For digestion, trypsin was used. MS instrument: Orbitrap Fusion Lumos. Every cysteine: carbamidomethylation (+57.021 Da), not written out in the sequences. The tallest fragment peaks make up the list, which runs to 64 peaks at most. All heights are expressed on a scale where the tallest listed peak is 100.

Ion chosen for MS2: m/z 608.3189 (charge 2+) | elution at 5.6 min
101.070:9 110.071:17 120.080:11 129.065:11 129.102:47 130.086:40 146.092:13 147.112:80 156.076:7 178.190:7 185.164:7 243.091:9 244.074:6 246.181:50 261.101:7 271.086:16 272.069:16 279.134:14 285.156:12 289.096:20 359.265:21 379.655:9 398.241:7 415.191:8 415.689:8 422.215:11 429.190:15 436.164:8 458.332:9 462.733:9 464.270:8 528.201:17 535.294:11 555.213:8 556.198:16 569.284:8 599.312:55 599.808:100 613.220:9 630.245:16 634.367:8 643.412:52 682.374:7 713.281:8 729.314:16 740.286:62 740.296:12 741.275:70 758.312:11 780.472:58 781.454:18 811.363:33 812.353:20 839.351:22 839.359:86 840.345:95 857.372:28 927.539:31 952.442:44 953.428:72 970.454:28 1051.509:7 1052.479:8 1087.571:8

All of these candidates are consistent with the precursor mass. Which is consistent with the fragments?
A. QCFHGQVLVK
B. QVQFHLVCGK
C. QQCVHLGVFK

Answer: A
Matches (b and y ions) = 16 for A, 2 for B and 2 for C.

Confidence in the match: 99%
Fragment ions:
m/z 101.070: a1
m/z 110.071: immonium H
m/z 120.080: immonium F
m/z 129.102: y1-H2O
m/z 130.086: y1-NH3
m/z 147.112: y1
m/z 246.181: y2
m/z 261.101: a2
m/z 271.086: b2-H2O
m/z 272.069: b2-NH3
m/z 285.156: int GQV
m/z 289.096: b2
m/z 359.265: y3
m/z 379.655: b6 2+
m/z 398.241: int GQVL
m/z 422.215: int HGQV
m/z 429.190: b7 2+
m/z 436.164: b3
m/z 458.332: y4
m/z 464.270: y8 2+
m/z 555.213: b4-H2O
m/z 556.198: b4-NH3
m/z 599.312: precursor-H2O 2+
m/z 599.808: precursor-NH3 2+
m/z 613.220: b5-NH3
m/z 630.245: b5
m/z 643.412: y6
m/z 740.296: b6-H2O
m/z 741.275: b6-NH3
m/z 780.472: y7
m/z 839.359: b7-H2O
m/z 840.345: b7-NH3
m/z 857.372: b7
m/z 927.539: y8
m/z 952.442: b8-H2O
m/z 953.428: b8-NH3
m/z 970.454: b8
m/z 1051.509: b9-H2O
m/z 1087.571: y9